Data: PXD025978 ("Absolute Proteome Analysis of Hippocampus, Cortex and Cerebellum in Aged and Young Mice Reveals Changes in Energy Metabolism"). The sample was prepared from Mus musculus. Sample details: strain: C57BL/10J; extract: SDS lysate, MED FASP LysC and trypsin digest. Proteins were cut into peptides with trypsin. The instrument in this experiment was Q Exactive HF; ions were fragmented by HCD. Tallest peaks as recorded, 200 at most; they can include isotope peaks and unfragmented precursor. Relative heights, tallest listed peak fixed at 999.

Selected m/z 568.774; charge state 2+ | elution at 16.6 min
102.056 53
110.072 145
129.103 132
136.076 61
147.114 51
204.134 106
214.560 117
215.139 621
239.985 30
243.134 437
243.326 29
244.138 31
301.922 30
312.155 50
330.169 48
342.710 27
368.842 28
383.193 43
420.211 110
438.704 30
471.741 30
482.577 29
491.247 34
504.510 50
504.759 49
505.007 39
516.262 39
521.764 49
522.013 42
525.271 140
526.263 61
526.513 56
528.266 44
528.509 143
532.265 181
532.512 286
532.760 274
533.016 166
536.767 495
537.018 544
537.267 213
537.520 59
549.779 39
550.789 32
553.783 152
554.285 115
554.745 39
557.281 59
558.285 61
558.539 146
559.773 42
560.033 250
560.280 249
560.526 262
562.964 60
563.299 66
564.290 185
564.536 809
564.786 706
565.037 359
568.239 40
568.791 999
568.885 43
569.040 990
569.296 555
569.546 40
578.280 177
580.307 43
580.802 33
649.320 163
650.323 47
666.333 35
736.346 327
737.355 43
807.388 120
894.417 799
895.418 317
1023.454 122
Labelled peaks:
147.114,y1 +K
204.134,y2 +G
420.211,y4 +SE
491.247,y5 +A
578.280,y6 +S
649.320,y7 +A
736.346,y8 +S
807.388,y9 +A
894.417,y10 +S
1023.454,y11 +E
243.134,b2 +LE
330.169,b3 +S
129.103,y1-18
438.704,y10-18^2
312.155,b3-18
383.193,b4-18
215.139,a2
559.773,precursor-18^2
102.056,Imm-E
244.138,b2+i
650.323,y7+i
737.355,y8+i
895.418,y10+i
Possible identities:
* LESASASASEGK (prob. 0.90)
Elemental formula: C45H77N13O21; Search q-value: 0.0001; Precursor neutral mass: 1135.533 Da; Stretches of unproven order: S9-E10